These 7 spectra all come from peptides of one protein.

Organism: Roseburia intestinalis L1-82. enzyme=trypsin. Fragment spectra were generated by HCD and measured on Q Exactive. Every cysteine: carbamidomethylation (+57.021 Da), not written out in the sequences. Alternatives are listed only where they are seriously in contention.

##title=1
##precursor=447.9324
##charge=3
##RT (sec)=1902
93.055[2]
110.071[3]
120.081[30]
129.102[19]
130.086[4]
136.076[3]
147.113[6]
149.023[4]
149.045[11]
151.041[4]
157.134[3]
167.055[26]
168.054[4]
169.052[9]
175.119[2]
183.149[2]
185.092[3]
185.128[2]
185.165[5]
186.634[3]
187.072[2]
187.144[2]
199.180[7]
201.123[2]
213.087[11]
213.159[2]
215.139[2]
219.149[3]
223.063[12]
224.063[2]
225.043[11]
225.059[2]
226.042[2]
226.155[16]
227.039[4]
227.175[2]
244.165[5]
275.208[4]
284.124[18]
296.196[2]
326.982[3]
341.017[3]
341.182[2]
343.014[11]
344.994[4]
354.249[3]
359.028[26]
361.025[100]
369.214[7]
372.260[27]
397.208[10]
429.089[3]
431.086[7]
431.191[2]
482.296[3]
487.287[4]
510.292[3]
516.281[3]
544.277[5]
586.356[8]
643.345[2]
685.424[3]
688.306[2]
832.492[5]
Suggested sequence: IPDAIFVVDPKK
Confidence in the match: high
Other contenders: n/a
Assigned peaks:
120.08,imm(F)
372.26,y(3)
129.10,y(1)-H2O
284.12,int PDA
397.21,b(4)
586.36,y(5)
369.21,a(4)
147.11,y(1)
544.28,int PDAIF
832.49,y(7)
130.09,y(1)-NH3
487.29,y(4)
275.21,y(2)
685.42,y(6)
510.29,b(5)
186.63,y(3)++
482.30,a(5)
354.25,y(3)-H2O
643.35,int PDAIFV
341.18,int DPK
183.15,a(2)

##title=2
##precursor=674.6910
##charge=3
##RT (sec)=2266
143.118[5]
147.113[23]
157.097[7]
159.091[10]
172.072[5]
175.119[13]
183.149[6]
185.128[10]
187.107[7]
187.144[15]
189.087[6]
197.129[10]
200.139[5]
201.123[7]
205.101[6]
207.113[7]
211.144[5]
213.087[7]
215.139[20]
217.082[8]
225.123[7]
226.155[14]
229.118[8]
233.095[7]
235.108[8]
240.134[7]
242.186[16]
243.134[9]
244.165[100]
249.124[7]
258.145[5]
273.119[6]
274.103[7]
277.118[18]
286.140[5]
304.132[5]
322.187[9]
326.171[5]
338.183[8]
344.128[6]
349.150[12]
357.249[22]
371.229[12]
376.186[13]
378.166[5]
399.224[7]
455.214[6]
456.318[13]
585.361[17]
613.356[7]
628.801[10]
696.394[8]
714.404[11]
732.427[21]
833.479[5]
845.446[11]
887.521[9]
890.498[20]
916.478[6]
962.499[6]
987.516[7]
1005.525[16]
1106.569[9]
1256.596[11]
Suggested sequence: LKEIETMATDGTFEVLPK
Confidence in the match: high
Other contenders: n/a
Assigned peaks:
244.17,y(2)
147.11,y(1)
357.25,y(3)
732.43,y(6)
890.50,y(8)
215.14,int EI-CO
277.12,int FE
585.36,y(5)
242.19,b(2)
1005.53,y(9)
226.16,y(2)-H2O
456.32,y(4)
376.19,int FEV
371.23,b(3)
845.45,b(7)
714.40,b(6)
243.13,int EI
1106.57,y(10)
696.39,b(6)-H2O
217.08,int TD
229.12,int EV
201.12,int EV-CO
613.36,b(5)
249.12,int TF
233.10,int TM
240.13,int KE-H2O
987.52,y(9)-H2O
225.12,int EI-H2O
274.10,int TDG
205.10,int TM-CO
183.15,int LP-CO
916.48,b(8)
189.09,int TD-CO
304.13,int TMA
258.15,int KE
211.14,int LP
833.48,y(7)
378.17,int TFE

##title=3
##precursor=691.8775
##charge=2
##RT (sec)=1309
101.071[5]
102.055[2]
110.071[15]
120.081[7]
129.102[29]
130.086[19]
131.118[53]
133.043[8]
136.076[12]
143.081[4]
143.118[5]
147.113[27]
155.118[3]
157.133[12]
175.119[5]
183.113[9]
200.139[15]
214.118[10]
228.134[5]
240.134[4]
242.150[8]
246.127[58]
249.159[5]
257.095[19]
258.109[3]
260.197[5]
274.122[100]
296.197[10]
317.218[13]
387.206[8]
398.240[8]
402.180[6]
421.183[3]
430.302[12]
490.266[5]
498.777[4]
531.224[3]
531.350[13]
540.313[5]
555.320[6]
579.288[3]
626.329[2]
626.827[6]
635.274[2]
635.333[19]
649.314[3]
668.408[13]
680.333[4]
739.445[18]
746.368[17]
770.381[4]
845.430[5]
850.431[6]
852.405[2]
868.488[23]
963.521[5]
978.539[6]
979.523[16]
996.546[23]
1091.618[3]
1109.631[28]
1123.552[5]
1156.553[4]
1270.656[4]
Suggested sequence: ICIQEAHTLGIK
Confidence in the match: high
Other contenders: n/a
Assigned peaks:
274.12,b(2)
246.13,a(2)
129.10,y(1)-H2O
1109.63,y(10)
147.11,y(1)
868.49,y(8)
996.55,y(9)
130.09,y(1)-NH3
635.33,y(11)++
739.45,y(7)
979.52,y(9)-NH3
110.07,imm(H)
531.35,y(5)
668.41,y(6)
317.22,y(3)
430.30,y(4)
133.04,imm(C(cam))
242.15,int IQ
387.21,b(3)
978.54,y(9)-H2O
402.18,int CIQ
555.32,y(10)++
626.83,y(11)-NH3++
1123.55,b(10)
490.27,y(9)-NH3++
260.20,y(2)
101.07,imm(Q)
498.78,y(9)++
531.22,int CIQE
258.11,int QE
1091.62,y(10)-H2O
102.06,imm(E)
626.33,y(11)-H2O++
852.41,b(7)

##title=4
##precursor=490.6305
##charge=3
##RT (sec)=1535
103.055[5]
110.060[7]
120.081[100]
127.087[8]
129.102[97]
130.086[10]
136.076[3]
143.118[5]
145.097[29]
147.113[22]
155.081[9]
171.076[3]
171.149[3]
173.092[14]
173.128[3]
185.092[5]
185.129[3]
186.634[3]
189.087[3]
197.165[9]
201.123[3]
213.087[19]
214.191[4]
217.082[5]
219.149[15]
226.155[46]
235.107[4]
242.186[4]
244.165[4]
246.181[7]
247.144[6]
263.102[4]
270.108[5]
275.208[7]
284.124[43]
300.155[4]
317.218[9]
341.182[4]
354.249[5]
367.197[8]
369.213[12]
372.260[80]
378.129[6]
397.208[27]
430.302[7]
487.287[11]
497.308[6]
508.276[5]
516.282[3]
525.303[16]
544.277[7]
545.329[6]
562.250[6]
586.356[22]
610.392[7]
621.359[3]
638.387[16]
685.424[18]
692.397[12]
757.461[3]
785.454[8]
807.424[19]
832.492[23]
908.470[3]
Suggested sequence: KIPDAIFVVDPKK
Confidence in the match: high
Other contenders: n/a
Assigned peaks:
120.08,imm(F)
129.10,y(1)-H2O
372.26,y(3)
226.16,int PK
284.12,int PDA
397.21,int IPDA
832.49,y(7)
147.11,y(1)
586.36,y(5)
213.09,int PD
685.42,y(6)
525.30,b(5)
638.39,b(6)
219.15,int FV-CO
487.29,y(4)
130.09,y(1)-NH3
785.45,b(7)
275.21,y(2)
610.39,a(6)
544.28,int PDAIF
247.14,int FV
497.31,a(5)
185.09,int PD-CO
508.28,b(5)-NH3
354.25,y(3)-H2O
300.16,int DAI
341.18,int DPK
214.19,a(2)
242.19,b(2)
186.63,y(3)++
621.36,b(6)-NH3
757.46,a(7)
185.13,int AI

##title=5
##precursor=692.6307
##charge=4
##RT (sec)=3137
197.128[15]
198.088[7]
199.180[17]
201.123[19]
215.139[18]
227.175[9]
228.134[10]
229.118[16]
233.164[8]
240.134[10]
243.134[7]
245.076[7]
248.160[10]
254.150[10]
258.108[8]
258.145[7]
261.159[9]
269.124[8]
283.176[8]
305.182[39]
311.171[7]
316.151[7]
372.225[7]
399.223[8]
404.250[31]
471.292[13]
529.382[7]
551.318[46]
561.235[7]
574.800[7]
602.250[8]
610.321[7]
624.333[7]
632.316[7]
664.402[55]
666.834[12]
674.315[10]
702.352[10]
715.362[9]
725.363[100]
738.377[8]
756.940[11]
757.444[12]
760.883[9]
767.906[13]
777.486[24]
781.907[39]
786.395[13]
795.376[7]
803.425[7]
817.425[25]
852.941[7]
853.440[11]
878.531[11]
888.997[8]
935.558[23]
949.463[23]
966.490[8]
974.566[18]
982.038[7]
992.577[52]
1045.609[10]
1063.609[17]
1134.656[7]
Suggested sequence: SVGKVDEAYKAVSDIAAAGGTILFVGTK
Confidence in the match: high
Other contenders: n/a
Assigned peaks:
725.36,b(14)++
664.40,y(6)
992.58,y(10)
551.32,y(5)
781.91,b(15)++
305.18,y(3)
404.25,y(4)
817.43,b(16)++
777.49,y(7)
935.56,y(9)
949.46,b(9)
201.12,int DI-CO
974.57,y(10)-H2O
215.14,int TI
1063.61,y(11)
199.18,int IL-CO
229.12,int DI
197.13,int TI-H2O
471.29,b(5)
786.40,b(8)
878.53,y(8)
853.44,b(17)++ 13C
240.13,int AVS-H2O
248.16,y(2)
1045.61,y(11)-H2O
715.36,b(7)
227.18,int IL
261.16,int LF
233.16,int LF-CO
852.94,b(17)++
316.15,int SDI
624.33,b(12)++
574.80,b(11)++
245.08,int DE
1134.66,y(12)
372.23,b(4)
258.15,int AVS

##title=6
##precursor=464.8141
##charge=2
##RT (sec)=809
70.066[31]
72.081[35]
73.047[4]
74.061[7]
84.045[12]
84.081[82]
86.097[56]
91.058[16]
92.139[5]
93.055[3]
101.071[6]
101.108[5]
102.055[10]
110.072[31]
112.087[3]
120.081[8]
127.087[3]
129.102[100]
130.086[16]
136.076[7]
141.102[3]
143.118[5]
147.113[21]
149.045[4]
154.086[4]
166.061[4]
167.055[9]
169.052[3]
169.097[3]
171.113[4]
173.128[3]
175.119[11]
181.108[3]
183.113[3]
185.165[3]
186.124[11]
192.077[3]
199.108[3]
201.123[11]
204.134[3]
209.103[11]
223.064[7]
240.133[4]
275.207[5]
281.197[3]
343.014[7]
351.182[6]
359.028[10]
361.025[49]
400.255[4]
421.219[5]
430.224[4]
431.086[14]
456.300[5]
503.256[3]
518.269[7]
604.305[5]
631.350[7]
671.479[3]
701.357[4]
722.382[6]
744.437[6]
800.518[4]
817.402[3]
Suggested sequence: KEVIALKK
Confidence in the match: high
Other contenders: n/a
Assigned peaks:
129.10,y(1)-H2O
84.08,imm(K-NH3)
86.10,imm(L/I)
72.08,imm(V)
147.11,y(1)
130.09,y(1)-NH3
84.05,imm(E-H2O)
102.06,imm(E)
456.30,p-NH3++
275.21,y(2)
101.11,a(1)
800.52,y(7)
240.13,b(2)-H2O
671.48,y(6)

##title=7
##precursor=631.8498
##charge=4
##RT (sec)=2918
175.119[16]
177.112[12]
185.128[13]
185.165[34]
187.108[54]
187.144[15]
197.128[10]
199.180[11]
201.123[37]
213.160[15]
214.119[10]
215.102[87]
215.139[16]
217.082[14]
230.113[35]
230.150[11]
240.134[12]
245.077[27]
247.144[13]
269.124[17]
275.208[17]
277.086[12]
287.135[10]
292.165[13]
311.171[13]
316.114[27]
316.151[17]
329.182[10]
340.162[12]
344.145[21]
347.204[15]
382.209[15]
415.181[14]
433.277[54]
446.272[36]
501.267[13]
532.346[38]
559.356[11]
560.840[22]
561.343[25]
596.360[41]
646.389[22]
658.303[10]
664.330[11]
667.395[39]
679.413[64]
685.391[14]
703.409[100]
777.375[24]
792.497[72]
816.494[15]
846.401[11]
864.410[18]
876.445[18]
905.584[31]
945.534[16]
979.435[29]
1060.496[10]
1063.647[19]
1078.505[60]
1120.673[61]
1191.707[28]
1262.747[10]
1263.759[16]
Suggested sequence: VDEAYKAVSDIAAAGGTILFVGTKK
Confidence in the match: high
Other contenders: n/a
Assigned peaks:
215.10,b(2)
792.50,y(7)
679.41,y(6)
1120.67,y(11)
1078.51,b(10)
433.28,y(4)
187.11,a(2)
596.36,y(12)++
667.40,y(14)++
532.35,y(5)
905.58,y(8)
1191.71,y(12)
316.11,int DEA
245.08,int DE
561.34,y(11)++ 13C
777.38,b(7)
560.84,y(11)++
344.15,b(3)
1063.65,y(10)
876.45,b(8)
275.21,y(2)
316.15,a(3)
215.14,int TI
187.14,int TI-CO
415.18,b(4)
217.08,int DE-CO
185.13,int IA
292.17,int YK
247.14,int FV
230.15,int TK
1262.75,y(13)
329.18,int GGTI
287.14,int AGGT
197.13,int TI-H2O
214.12,int AAA
1060.50,b(10)-H2O

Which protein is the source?
Small ribosomal subunit protein uS2 (rpsB, A0AAQ2UBM2).

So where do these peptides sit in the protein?
SVGKVDEAYKAVSDIAAAGGTILFVGTK (46-73), VDEAYKAVSDIAAAGGTILFVGTKK (50-74), LKEIETMATDGTFEVLPK (114-131), KEVIALKK (132-139), KIPDAIFVVDPKK (156-168), IPDAIFVVDPKK (157-168), ICIQEAHTLGIK (171-182).

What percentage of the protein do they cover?
32% coverage, from 80 of 247 residues.